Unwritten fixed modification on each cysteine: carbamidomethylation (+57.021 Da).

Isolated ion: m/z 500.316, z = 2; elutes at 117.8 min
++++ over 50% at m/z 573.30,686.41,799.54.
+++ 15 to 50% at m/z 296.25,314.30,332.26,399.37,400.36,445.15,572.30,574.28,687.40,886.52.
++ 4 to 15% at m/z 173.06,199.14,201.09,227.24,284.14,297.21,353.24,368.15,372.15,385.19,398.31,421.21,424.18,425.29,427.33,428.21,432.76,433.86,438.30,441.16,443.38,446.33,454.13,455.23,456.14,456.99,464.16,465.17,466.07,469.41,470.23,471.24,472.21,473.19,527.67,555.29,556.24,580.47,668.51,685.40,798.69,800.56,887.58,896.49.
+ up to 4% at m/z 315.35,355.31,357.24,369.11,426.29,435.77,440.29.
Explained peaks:
  332.26 y2
  445.15 y3
  573.30 y4
  686.41 y5
  799.54 y6
  886.52 y7
  201.09 b2
  314.30 b3
  555.29 b5
  668.51 b6
  296.25 b3-H2O
  173.06 a2
  427.33 b4 or y3-H2O
  446.33 y3 isotope
  574.28 y4 isotope
  687.40 y5 isotope
  800.56 y6 isotope
  887.58 y7 isotope
Peptide: ISLIQIFR(+10) (99%)
Formula: C41[13C]6H80N8[15N]4O11
Monoisotopic mass: 998.6152 Da
Explained intensity: 59%
Bond coverage: 6 of 7
Protein match: Pre-mRNA-processing-splicing factor 8 (PRPF8, Q6P2Q9)
Position in protein: 1571-1578
Protein's organism: Homo sapiens
Observed mass: 998.617 Da

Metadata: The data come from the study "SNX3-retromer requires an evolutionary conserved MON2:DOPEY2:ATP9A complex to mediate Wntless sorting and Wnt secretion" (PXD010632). The sample is from Homo sapiens. The proteins underwent trypsin digestion. Fragmentation: CID; instrument: LTQ Orbitrap Velos. Fragment tolerance: 0.5 m/z.